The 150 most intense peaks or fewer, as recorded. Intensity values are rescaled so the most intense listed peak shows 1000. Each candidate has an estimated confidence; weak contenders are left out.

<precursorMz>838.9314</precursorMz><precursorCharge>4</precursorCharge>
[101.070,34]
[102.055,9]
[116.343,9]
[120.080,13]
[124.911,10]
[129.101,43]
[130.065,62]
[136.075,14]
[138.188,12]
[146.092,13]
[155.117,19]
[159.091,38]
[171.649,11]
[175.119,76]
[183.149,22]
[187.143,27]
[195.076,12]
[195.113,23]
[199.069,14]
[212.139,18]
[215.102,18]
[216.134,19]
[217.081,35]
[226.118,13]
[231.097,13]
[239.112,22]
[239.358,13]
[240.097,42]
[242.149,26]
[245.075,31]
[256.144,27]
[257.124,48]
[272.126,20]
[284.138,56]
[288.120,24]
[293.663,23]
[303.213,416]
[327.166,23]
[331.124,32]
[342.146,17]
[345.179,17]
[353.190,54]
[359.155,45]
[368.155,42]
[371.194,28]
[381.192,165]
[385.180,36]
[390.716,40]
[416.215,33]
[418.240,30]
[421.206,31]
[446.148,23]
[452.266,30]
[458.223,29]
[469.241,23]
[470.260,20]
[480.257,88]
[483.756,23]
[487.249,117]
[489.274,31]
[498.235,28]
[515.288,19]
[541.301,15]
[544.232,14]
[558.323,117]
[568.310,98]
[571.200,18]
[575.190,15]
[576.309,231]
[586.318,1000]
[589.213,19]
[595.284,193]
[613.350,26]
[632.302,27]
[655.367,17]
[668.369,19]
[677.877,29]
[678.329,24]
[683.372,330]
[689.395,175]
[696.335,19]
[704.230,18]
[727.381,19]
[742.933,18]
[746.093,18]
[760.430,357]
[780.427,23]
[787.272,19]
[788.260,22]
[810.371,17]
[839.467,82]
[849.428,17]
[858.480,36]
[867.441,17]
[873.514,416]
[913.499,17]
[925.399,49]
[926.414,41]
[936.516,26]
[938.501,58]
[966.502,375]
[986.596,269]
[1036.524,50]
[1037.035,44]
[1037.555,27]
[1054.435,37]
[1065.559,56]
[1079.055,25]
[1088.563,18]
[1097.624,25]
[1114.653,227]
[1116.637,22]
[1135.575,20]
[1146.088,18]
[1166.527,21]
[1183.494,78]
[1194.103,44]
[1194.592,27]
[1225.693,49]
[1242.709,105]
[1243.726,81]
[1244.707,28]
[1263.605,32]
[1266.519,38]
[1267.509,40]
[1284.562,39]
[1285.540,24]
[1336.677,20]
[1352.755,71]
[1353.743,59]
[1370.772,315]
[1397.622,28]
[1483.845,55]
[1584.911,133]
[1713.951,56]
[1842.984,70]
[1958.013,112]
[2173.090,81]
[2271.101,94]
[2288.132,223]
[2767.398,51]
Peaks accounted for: 175.119 = y(1) +R, 303.213 = y(2) +K, 418.240 = y(3) +D, 489.274 = y(4) +A, 576.309 = y(5) +S, 689.395 = y(6) +L, 760.430 = y(7) +A, 873.514 = y(8) +L, 986.596 = y(9) +I, 1114.653 = y(10) +Q, 1242.709 = y(11) +Q, 1370.772 = y(12) +Q, 1483.845 = y(13) +I, 1584.911 = y(14) +T, 1713.951 = y(15) +E, 1842.984 = y(16) +E, 1958.013 = y(17) +D, 1036.524 = y(18)²⁺ +N, 2173.090 = y(19) +T, 2288.132 = y(20) +D, 1194.103 = y(21)²⁺ +V, 2767.398 = y(24) +PPW, 216.134 = b(2) +KS, 345.179 = b(3) +E, 416.215 = b(4) +A, 487.249 = b(5) +A, 586.318 = b(6) +V, 293.663 = b(6)²⁺, 683.372 = b(7) +P, 780.427 = b(8) +P, 390.716 = b(8)²⁺, 966.502 = b(9) +W, 483.756 = b(9)²⁺, 1065.559 = b(10) +V, 1097.624 = y(10)-NH3, 1225.693 = y(11)-NH3, 613.350 = y(11)-NH3²⁺, 1352.755 = y(12)-H2O, 2271.101 = y(20)-NH3, 1135.575 = y(20)-H2O²⁺, 327.166 = b(3)-H2O, 469.241 = b(5)-H2O, 568.310 = b(6)-H2O, 926.414 = b(17)-H2O²⁺, 558.323 = a(6), 195.113 = int PP, 199.069 = int SE-H2O, 215.102 = int VD, 217.081 = int SE, 231.097 = int ET, 242.149 = int IQ, 245.075 = int DE, 256.144 = int PW-CO, 257.124 = int QQ, 272.126 = int EAA, 284.138 = int PW, 288.120 = int SEA, 331.124 = int DTN, 359.155 = int SEAA, 371.194 = int EAAV, 381.192 = int PPW, 385.180 = int QQQ, 446.148 = int DTND, 480.257 = int VPPW, 498.235 = int PWVD, 595.284 = int PPWVD, 696.335 = int PPWVDT, 101.070 = imm(Q), 102.055 = imm(E), 159.091 = imm(W)
Ranked matches:
1. KSEAAVPPWVDTNDEETIQQQILALSADKR (secure, 99%)
Precursor error: +0.5 ppm | Intensity explained: 79% | Stretches of unproven order: K1-S2

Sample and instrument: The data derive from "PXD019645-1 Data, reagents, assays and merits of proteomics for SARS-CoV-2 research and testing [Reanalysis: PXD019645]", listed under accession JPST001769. Enzyme used for proteolysis: trypsin. The experiment used Orbitrap Fusion Lumos as its mass spectrometer.